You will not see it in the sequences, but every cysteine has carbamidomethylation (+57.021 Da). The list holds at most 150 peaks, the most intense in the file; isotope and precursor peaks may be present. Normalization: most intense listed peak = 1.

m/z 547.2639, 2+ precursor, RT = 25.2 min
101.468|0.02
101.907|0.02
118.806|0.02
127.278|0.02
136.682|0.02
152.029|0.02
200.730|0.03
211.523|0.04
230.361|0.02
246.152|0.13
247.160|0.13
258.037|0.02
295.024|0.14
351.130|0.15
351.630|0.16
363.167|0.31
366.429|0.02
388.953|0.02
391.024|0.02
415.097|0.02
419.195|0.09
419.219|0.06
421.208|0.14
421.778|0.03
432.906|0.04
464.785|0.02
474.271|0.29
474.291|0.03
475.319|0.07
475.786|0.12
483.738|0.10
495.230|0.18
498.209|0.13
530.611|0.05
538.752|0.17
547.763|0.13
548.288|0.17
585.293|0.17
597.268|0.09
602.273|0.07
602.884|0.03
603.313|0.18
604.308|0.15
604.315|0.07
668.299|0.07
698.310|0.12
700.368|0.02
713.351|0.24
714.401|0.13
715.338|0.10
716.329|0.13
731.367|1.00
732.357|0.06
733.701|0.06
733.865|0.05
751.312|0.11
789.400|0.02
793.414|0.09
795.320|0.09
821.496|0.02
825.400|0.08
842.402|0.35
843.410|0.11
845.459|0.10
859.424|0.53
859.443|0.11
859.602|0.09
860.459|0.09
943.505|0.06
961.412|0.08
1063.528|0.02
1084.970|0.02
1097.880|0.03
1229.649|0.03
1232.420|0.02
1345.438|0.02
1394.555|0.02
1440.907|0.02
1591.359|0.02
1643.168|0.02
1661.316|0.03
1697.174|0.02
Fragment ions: y2 +AR at 246.152, y4 +LD at 474.271, y5 +E at 603.313, y6 +Q at 731.367, y7 +Q at 859.424, b3 +SFQ at 363.167, y5-H2O at 585.293, y6-H2O at 713.351, y7-NH3 at 842.402, y7-H2O++ at 421.208, y8-NH3++ at 495.230, b6-H2O at 715.338, b6-NH3 at 716.329, prec-NH3++ at 538.752, y5 isotope at 604.315, y7-NH3 isotope at 843.410
Match: SFQQELDAR
Assignment confidence: fairly high
Modified residues: none | Formula: C46H72N14O17 | Theoretical neutral mass: 1092.5200 Da | Precursor mass error: -6.2 ppm | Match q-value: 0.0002 | Protein's organism: Homo sapiens

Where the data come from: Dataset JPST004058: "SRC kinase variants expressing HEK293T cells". Species sampled: Homo sapiens. Sample conditions: strain: HEK293T; material: cell lysate; extract: TiO2 phosphopeptide enrichment. The proteins underwent trypsin digestion.